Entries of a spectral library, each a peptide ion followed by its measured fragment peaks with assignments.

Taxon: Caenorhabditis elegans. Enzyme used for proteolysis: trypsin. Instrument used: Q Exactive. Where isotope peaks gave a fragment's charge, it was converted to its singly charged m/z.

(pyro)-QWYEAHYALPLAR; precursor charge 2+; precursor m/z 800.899
<pre>
1600.788, 1.000 "parent"
940.534, 0.755 "y8"
803.476, 0.739 "y7"
640.414, 0.460 "y6"
456.292, 0.454 "y4"
798.319, 0.223 "b6"
461.181, 0.199 "b3"
1011.573, 0.191 "y9"
569.377, 0.159 "y5"
293.113, 0.158 "internal-YE"
1032.416, 0.155 "b8"
770.326, 0.151 "a6"
961.379, 0.141 "b7"
590.222, 0.126 "b4"
175.119, 0.117 "y1"
1145.506, 0.098 "b9"
433.186, 0.079 "a3"
209.103, 0.071 "internal-AH"
439.264, 0.058 "y4-NH3"
1140.614, 0.053 "y10"
773.435, 0.029
652.342, 0.028 "y11²⁺"
661.258, 0.028 "b5"
301.129, 0.027 "internal-HY"
506.293, 0.025 "y9²⁺"
181.108, 0.024 "internal-AH-CO"
933.396, 0.024
273.134, 0.023 "internal-HY-CO"
570.813, 0.023 "y10²⁺"
364.149, 0.021 "internal-YEA"
159.091, 0.018 "immonium W"
152.057, 0.017
183.147, 0.016
175.165, 0.015
986.476, 0.015
441.288, 0.014
1337.197, 0.013
637.293, 0.013
174.160, 0.012
310.156, 0.012
324.465, 0.011
159.214, 0.010
246.156, 0.010 "y2"
</pre>
Reliability: 99%

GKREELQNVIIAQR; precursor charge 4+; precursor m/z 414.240
<pre>
487.298, 1.000 "y4"
955.493, 0.569 "b8"
374.214, 0.351 "y3"
1054.563, 0.247 "b9"
175.119, 0.206 "y1"
841.449, 0.193 "b7"
600.384, 0.177 "y5"
344.977, 0.158
1026.569, 0.153 "a9"
938.465, 0.133 "b8-NH3"
505.274, 0.108
519.274, 0.104 "b9-NH3²⁺"
921.441, 0.075
357.191, 0.071 "y3-NH3"
992.518, 0.069
303.177, 0.062 "y2"
640.324, 0.045
730.422, 0.045
169.097, 0.032 "b2-NH3"
152.056, 0.031
460.735, 0.031
158.092, 0.030 "y1-NH3"
343.203, 0.029
200.103, 0.026 "internal-AQ"
147.112, 0.026
159.113, 0.026
403.713, 0.025
286.150, 0.024 "y2-NH3"
412.222, 0.022 "b7-H2O²⁺"
269.124, 0.022
186.123, 0.020 "b2"
455.740, 0.018
337.185, 0.017
713.397, 0.015 "b6"
584.817, 0.015
159.092, 0.014
486.298, 0.014
723.382, 0.012
210.350, 0.012
389.709, 0.011
185.129, 0.011 "internal-IA"
398.226, 0.011
238.581, 0.011
561.822, 0.011
476.271, 0.011
</pre>
Reliability: 99%

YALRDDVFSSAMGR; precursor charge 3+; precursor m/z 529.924
<pre>
734.346, 1.000 "b6"
608.282, 0.745 "y6"
833.414, 0.610 "b7"
384.715, 0.507
521.248, 0.476 "y5"
270.181, 0.240
242.185, 0.228
755.354, 0.214 "y7"
805.423, 0.187 "a7"
434.217, 0.187 "y4"
539.304, 0.177
207.113, 0.175 "a2"
143.117, 0.175
768.423, 0.170
369.249, 0.158
363.179, 0.148 "y3"
235.108, 0.145 "b2"
203.139, 0.144
197.128, 0.130
147.112, 0.078
214.155, 0.077
677.334, 0.071 "y12²⁺"
175.119, 0.066 "y1"
159.092, 0.058
980.484, 0.056 "b8"
244.165, 0.055
420.235, 0.045
638.362, 0.044
226.119, 0.043
393.721, 0.043
572.265, 0.042
232.140, 0.039 "y2"
596.340, 0.039
712.859, 0.038
685.384, 0.038
355.191, 0.036
500.245, 0.034 "internal-LRDD"
560.258, 0.033
157.133, 0.032
1121.671, 0.031
751.442, 0.029
476.743, 0.027
200.138, 0.026
713.349, 0.026
786.437, 0.026
993.782, 0.025
1296.835, 0.025
324.769, 0.025
147.045, 0.024
343.197, 0.023
839.468, 0.022
673.897, 0.022
334.192, 0.022
158.092, 0.022 "y1-NH3"
159.141, 0.022
869.513, 0.022
228.097, 0.021
953.497, 0.021
247.108, 0.019
</pre>
Reliability: 99%

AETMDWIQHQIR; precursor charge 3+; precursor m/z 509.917
<pre>
173.092, 1.000 "a2"
681.379, 0.984 "y5"
159.091, 0.801 "immonium W"
175.119, 0.754 "y1"
553.321, 0.529 "y4"
1095.571, 0.507 "y8"
205.099, 0.477 "internal-TM-CO"
201.087, 0.471 "b2"
187.107, 0.463
147.113, 0.449
794.456, 0.438 "y6"
529.238, 0.284
157.097, 0.215
348.121, 0.212 "internal-TMD"
1095.580, 0.191
155.081, 0.190
201.123, 0.169
185.164, 0.167
416.262, 0.165 "y3"
274.118, 0.140
199.182, 0.120
650.783, 0.112
250.118, 0.111
217.134, 0.109
197.129, 0.109
636.453, 0.109
233.095, 0.108 "internal-TM"
1336.453, 0.106
920.466, 0.103
567.243, 0.102
533.843, 0.101
196.505, 0.097
277.161, 0.097 "y4²⁺"
965.625, 0.094
441.697, 0.093
216.054, 0.093
233.251, 0.093
596.551, 0.092
182.093, 0.088
159.155, 0.086
185.742, 0.084
185.128, 0.083
148.165, 0.075
</pre>
Reliability: 99%